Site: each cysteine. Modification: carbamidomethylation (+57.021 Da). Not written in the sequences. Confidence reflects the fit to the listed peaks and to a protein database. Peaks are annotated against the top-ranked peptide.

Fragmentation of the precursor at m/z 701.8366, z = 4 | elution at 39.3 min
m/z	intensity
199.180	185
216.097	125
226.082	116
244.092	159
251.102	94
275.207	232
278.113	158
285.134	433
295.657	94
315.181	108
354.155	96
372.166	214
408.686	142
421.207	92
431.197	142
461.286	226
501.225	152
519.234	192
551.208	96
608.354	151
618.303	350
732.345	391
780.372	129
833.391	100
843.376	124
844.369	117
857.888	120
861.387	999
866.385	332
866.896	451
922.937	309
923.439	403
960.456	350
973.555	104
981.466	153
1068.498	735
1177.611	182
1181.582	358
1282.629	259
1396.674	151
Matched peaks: 275.207 is y2 | 461.286 is y3 | 608.354 is y4 | 981.466 is y7 | 1068.498 is y8 | 1181.582 is y9 | 1282.629 is y10 | 1396.674 is y11 | 780.372 is y12 2+ | 922.937 is y15 2+ | 285.134 is b2 | 372.166 is b3 | 519.234 is b4 | 618.303 is b5 | 732.345 is b6 | 861.387 is b7 | 431.197 is b7 2+ | 960.456 is b8 | 857.888 is y14-NH3 2+ | 354.155 is b3-H2O | 501.225 is b4-H2O | 843.376 is b7-H2O | 844.369 is b7-NH3 | 833.391 is a7 | 216.097 is internal NT | 226.082 is internal NE-H2O | 244.092 is internal NE | 278.113 is internal YN | 315.181 is internal WK | 923.439 is y15 2+ isotope
Candidate: FHSFVNEVIGDYNTLSDEEFWKK
P(correct): 0.99
Precursor error: +1.5 ppm
Cleavages seen: 16 of 22
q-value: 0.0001
Observed mass: 2803.317 Da
Order not shown by the fragments: F1-H2, I9-D11, D17-E19

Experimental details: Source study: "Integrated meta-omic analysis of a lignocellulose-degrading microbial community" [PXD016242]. Recorded for this sample: organism: SEM1b microbial consortium (Ruminiclostridium thermocellum, Coprothermobacter proteolyticus, Methanothermobacter thermautotrophicus and others); material: cells from culture; medium: spruce cellulose medium; time: 18 h. Enzyme used for proteolysis: trypsin. These are HCD spectra acquired on Q Exactive.